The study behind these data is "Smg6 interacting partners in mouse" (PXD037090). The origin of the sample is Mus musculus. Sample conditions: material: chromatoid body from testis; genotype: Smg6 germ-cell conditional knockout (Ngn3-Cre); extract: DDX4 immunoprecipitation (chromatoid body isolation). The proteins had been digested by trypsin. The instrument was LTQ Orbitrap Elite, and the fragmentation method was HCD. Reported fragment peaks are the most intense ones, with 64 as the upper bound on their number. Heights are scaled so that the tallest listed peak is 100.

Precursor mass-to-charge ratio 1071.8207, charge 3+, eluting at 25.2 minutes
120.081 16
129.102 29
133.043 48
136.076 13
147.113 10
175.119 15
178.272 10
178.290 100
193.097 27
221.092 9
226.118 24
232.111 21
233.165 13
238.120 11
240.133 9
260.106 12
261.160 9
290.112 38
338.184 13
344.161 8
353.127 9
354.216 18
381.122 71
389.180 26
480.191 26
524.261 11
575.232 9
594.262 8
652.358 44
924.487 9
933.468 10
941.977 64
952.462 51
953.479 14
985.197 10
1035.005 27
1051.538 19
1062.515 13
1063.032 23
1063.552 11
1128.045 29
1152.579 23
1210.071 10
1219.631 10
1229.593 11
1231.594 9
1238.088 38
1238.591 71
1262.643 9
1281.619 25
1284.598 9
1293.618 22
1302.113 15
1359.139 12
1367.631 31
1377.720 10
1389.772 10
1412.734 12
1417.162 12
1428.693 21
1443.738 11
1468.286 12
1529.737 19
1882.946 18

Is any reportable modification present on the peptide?
Yes. To report: carbamidomethylation on C3.

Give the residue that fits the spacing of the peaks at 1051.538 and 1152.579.
The gap equals 101.041 and corresponds to threonine (T), which has a residue mass of 101.048.

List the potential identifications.
GYC(+57.02)VMQGYWGEPQKTFETVGQDKWYR, probability 0.99

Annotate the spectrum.
381.122 b3 | 1238.591 y20²⁺ iso1 | 941.977 y15²⁺ | 952.462 y7 | 133.043 imm C(cam) | 652.358 y4 | 1238.088 y20²⁺ | 1367.631 y22²⁺ | 1128.045 y18²⁺ | 193.097 a2 | 1035.005 y17²⁺ | 480.191 b4 | 1281.619 y10 | 226.118 internal PQ | 1152.579 y9 | 1293.618 y21-NH3²⁺ | 1428.693 y11 | 232.111 internal C(+57.02)V-CO | 1051.538 y8 | 1529.737 y12 | 1882.946 y15 | 354.216 internal PQK | 120.081 imm F | 175.119 y1 | 1302.113 y21²⁺ | 338.184 y2 | 136.076 imm Y | 1417.162 y23²⁺ | 260.106 internal C(+57.02)V | 1359.139 y22-NH3²⁺ | 524.261 y3 | 933.468 y15-NH3²⁺ | 353.127 a3 | 221.092 b2

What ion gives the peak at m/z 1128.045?
m/z: 1128.045 | Ion: y18²⁺ | Description: the last 18 residues (WGEPQKTFETVGQDKWYR), charge 2+